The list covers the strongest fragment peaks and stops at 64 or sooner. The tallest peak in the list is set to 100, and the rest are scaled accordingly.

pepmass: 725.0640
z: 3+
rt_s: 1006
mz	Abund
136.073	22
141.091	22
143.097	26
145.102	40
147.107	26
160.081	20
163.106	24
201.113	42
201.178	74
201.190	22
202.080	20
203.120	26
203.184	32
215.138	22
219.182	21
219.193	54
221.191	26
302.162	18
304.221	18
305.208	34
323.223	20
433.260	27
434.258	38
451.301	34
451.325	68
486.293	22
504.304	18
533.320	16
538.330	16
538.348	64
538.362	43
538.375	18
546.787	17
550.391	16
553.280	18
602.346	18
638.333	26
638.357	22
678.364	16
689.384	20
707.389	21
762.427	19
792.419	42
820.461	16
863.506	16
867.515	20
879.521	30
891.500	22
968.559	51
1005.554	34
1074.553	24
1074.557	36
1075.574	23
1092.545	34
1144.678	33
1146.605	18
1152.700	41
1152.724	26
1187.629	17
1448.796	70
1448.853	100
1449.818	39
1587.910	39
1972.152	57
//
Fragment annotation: 451.33 -> y(1); 538.35 -> y(2); 867.52 -> y(5); 434.26 -> y(5)(2+); 968.56 -> y(6); 504.30 -> b(2); 678.36 -> b(4); 792.42 -> b(6); 891.50 -> b(7); 1092.55 -> b(9); 486.29 -> b(2)-H2O; 1074.55 -> b(9)-H2O; 1187.63 -> b(10)-H2O
Interpretation: [+304.2054]-QASSGGVNSITDTISK[+304.2054]
Est. probability: 0.99
Elemental formula: C77[13C]14H157N25[15N]2O33; Error: -6.7 ppm; Intensity explained: 22%; Bonds covered: 9 of 15; Protein: FYVE-type domain-containing protein (Ahy_A01g001773, A0A445EPE4); Protein's organism: Arachis hypogaea

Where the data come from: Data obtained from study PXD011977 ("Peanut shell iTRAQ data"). The biological material was derived from Arachis hypogaea. Protein digestion was performed with trypsin. Acquisition was done on TripleTOF 5600.